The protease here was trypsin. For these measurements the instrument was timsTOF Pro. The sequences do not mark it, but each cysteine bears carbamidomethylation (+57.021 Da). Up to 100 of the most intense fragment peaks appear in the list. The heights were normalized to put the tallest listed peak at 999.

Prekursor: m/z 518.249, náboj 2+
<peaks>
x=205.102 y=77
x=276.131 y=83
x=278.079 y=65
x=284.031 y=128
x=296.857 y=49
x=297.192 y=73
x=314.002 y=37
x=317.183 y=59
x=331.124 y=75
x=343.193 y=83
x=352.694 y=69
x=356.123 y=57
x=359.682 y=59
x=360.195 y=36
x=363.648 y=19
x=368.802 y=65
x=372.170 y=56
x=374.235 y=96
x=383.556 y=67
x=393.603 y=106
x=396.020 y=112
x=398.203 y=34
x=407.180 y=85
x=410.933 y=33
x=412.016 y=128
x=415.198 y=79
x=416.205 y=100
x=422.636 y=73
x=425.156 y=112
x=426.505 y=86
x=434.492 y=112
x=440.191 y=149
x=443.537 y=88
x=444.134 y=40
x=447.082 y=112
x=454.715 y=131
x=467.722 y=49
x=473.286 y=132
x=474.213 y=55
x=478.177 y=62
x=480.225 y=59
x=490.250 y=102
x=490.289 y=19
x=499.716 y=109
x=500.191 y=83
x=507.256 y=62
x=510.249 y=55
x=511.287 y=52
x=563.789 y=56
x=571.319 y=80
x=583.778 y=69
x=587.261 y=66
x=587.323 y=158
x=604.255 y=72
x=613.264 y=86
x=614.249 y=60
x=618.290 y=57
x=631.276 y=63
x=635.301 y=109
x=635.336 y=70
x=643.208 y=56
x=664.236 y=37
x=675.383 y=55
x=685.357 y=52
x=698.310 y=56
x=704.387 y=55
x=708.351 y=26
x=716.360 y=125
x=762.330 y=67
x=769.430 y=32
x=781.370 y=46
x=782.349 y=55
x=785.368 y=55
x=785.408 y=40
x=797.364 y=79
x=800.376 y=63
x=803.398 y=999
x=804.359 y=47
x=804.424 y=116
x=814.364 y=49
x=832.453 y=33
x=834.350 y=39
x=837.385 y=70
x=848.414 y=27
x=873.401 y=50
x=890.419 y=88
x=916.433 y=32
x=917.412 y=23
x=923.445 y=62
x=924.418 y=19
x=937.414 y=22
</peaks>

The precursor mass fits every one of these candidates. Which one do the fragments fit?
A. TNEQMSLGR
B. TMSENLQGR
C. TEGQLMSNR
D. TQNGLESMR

Option B, TMSENLQGR. b and y ion matches: 2 for A, 7 for B, 1 for C and 1 for D.

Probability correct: 0.99
Fragment assignments:
y3 360.20
y4 473.29
y5 587.32
y6 716.36
y7 803.40
y8++ 467.72
b7 804.36
y8-H2O 916.43
y8-NH3 917.41
a2 205.10
internal SEN 331.12